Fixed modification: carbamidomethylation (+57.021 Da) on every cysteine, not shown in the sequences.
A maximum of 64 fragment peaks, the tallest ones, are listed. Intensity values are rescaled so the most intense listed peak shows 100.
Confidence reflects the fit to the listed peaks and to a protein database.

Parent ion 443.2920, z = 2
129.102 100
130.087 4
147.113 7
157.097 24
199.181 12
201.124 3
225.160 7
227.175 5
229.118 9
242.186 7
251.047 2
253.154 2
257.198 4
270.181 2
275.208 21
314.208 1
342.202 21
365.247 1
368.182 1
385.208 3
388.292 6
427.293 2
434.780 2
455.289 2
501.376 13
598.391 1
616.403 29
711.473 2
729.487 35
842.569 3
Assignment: (+43.01)-ILDLIKK
Conf.: 0.75
Also possible: anything else 0.25
Marked peaks: 129.102 a1 | 130.087 y1-NH3 | 147.113 y1 | 157.097 b1 | 199.181 LI-CO internal | 201.124 LD-CO internal | 227.175 LI internal | 229.118 LD internal | 242.186 a2 | 257.198 y2-H2O | 270.181 b2 | 275.208 y2 | 342.202 LDL internal | 365.247 y6(2+) | 385.208 b3 | 388.292 y3 | 434.780 prec-NH3(2+) | 455.289 LDLI internal | 501.376 y4 | 598.391 y5-H2O | 616.403 y5 | 711.473 y6-H2O | 729.487 y6

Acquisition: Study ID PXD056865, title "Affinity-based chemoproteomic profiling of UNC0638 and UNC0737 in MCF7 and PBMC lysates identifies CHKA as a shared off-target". Biological source: Homo sapiens. Sample conditions: strain: MCF7; material: whole cell lysate; extract: affinity pull-down on immobilised UNC0965 (biotinylated UNC0638). The proteins underwent trypsin digestion. Data acquired on Q Exactive. Where isotope peaks gave a fragment's charge, it was converted to its singly charged m/z.